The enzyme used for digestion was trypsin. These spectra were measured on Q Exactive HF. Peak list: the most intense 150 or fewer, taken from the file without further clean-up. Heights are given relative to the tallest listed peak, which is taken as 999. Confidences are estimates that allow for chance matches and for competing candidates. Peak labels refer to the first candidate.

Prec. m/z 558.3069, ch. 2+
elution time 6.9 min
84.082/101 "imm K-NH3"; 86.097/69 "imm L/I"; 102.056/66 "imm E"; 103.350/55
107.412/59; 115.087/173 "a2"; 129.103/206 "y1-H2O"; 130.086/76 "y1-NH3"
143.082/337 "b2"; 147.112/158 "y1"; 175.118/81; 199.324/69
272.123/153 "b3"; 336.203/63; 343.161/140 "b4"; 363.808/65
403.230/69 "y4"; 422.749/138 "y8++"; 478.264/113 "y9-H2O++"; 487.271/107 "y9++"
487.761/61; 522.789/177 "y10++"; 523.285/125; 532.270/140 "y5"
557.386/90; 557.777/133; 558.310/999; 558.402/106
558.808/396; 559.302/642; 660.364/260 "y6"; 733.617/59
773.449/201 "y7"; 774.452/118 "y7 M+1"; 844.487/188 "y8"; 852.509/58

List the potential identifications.
AAEALKEQGAK
Conf.: very strong

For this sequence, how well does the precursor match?
The error is +0.9 ppm relative to the theoretical m/z of 558.3064.

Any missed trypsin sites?
1 (after K6).

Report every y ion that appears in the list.
y1, y4, y5, y6, y7, y8, y9 and y10.